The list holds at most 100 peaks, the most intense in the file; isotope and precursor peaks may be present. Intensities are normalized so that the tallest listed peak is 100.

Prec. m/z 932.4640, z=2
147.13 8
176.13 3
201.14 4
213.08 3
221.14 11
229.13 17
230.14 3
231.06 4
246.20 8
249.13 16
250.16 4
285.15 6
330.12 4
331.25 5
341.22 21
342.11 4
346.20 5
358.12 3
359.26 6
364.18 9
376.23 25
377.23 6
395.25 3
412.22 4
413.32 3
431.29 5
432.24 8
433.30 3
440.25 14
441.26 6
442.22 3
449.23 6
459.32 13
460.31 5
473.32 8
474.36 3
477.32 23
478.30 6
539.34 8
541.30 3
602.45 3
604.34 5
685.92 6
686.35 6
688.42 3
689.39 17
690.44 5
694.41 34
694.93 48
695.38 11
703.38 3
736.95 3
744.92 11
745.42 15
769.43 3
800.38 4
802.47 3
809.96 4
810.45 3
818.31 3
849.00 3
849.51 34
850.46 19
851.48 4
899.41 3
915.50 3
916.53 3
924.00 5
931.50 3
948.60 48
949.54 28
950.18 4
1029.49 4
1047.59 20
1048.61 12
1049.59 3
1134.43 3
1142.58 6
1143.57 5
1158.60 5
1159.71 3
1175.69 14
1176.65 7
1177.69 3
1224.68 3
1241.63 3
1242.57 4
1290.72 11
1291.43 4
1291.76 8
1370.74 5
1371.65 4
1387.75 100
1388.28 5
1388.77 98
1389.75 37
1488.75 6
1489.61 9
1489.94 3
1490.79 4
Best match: LDFTPDQVVC(+57.02)SENLVK
Match confidence: very strong
PTMs: carbamidomethylation on C10; Elemental formula: C81H130N20O28S; Theoretical neutral mass: 1862.9084 Da; Precursor error: +2.7 ppm; Explained intensity: 49%; Backbone bonds with an ion: 12 of 15; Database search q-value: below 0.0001; Protein: Uncharacterized protein (Nmar_0999, A9A3G3); Location: 5-20; Order not fixed by the main ion series: L1-D2, C10-S11, N13-L14
Explained peaks: 147.13 (y1), 201.14 (a2), 229.13 (b2), 246.20 (y2), 376.23 (b3), 377.23 (b3 iso1), 449.23 (a4), 459.32 (b4-H2O), 473.32 (y4), 474.36 (y4 iso1), 477.32 (b4), 478.30 (b4 iso1), 602.45 (y5), 689.39 (b6 or y6), 694.41 (y12^2), 744.92 (y13^2), 800.38 (b7-NH3), 849.51 (y7), 850.46 (y7 iso1), 899.41 (b8-NH3), 916.53 (b8), 948.60 (y8), 949.54 (y8 iso1), 1047.59 (y9), 1048.61 (y9 iso1), 1175.69 (y10), 1176.65 (y10 iso1), 1290.72 (y11), 1370.74 (y12-NH3), 1371.65 (y12-NH3 iso1), 1387.75 (y12)

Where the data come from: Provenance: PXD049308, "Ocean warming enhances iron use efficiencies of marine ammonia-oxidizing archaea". This one is from Nitrosopumilus maritimus SCM1. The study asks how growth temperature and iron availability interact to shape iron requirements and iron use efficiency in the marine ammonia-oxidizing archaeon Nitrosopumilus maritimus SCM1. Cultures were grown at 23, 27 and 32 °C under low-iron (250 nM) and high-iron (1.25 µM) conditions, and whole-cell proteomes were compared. Recorded for this sample: strain: SCM1; material: whole cells; medium: trace metal clean medium with 1 mM ammonia. Proteins were subjected to digestion with trypsin. The peptides were measured on Orbitrap Fusion. Fragments were measured at unit resolution, so match them within 0.5 m/z.